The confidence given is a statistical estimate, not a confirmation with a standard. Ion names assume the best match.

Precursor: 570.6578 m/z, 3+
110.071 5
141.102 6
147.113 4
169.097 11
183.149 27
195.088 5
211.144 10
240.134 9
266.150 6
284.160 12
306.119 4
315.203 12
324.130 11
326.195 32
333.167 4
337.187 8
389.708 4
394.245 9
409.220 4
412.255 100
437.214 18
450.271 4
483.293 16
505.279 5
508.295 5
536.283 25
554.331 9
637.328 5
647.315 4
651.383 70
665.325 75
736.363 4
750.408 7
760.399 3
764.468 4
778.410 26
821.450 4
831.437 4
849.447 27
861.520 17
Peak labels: y1 147.113, y3 315.203, y4 412.255, y5 483.293, y6 554.331, y7 651.383, y7(2+) 326.195, y8 764.468, y9 861.520, b2 195.088, b3 324.130, b4 437.214, b5 536.283, b6 665.325, b6(2+) 333.167, b7 778.410, b7(2+) 389.708, b8 849.447, y4-H2O 394.245, b3-H2O 306.119, b6-H2O 647.315, b7-H2O 760.399, b8-H2O 831.437, a4 409.220, a6 637.328, a8 821.450, internal-AP-CO 141.102, internal-AP 169.097, internal-PL-CO 183.149, internal-PL 211.144, internal-PAA 240.134, internal-APP 266.150, internal-PAAP 337.187, internal-PLPAA 450.271, internal-PAAPPA 505.279, immonium H 110.071
Proposed sequence: HGELVELAPLPAAPPAK, 99%
Chemical formula: C79H128N20O22; Theoretical neutral mass: 1708.9512 Da; Precursor mass error: +0.2 ppm; Bond coverage: 14 of 16

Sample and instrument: Conditions of this sample: run type: standard. Frag. method: HCD. Sample: chemically synthesised peptides.